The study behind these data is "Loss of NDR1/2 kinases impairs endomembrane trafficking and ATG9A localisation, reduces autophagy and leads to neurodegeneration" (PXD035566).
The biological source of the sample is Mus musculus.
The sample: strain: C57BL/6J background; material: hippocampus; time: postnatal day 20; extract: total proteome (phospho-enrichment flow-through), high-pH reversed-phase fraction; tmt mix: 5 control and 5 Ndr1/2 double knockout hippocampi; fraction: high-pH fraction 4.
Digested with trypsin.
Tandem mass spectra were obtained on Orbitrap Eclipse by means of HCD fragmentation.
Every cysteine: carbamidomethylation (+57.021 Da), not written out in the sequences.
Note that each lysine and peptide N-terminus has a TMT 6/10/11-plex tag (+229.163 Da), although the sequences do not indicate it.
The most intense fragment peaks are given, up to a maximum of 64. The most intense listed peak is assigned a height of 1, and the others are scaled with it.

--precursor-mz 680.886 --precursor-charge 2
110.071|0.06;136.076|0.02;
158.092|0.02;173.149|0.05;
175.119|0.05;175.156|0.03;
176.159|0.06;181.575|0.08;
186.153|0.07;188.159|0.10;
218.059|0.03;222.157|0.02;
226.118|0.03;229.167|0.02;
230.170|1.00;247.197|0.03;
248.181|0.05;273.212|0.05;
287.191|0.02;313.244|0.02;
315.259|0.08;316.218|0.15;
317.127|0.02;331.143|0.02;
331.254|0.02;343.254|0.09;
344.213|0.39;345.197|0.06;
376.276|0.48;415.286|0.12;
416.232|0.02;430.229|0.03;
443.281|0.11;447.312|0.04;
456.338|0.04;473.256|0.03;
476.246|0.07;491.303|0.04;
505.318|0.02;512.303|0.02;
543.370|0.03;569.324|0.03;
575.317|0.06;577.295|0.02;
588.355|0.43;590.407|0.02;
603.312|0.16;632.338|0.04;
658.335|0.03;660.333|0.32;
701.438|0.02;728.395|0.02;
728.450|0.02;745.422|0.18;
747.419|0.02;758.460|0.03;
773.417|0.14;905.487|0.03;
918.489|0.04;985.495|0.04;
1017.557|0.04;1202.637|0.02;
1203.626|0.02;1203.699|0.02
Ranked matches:
1. NVCGIPDK | firm
Modified residues: only the fixed ones; Elemental formula: C53[13C]8H103N13[15N]2O17S; Share of listed intensity explained: 71%; Bonds covered: 7 of 7; Observed mass: 1359.757 Da; Order taken from the database: none
Assignments:
y(1) +K	376.276
y(2) +D	491.303
y(3) +P	588.355
y(4) +I	701.438
y(5) +G	758.460
y(6) +C	918.489
y(7) +V	1017.557
b(1) +N	344.213
b(2) +V	443.281
b(3) +C	603.312
b(4) +G	660.333
b(5) +I	773.417
b(7) +PD	985.495
a(1)	316.218
a(2)	415.286
a(3)	575.317
a(4)	632.338
a(5)	745.422
CG internal	218.059
VCG internal	317.127
CGI internal	331.143
intact tag	230.170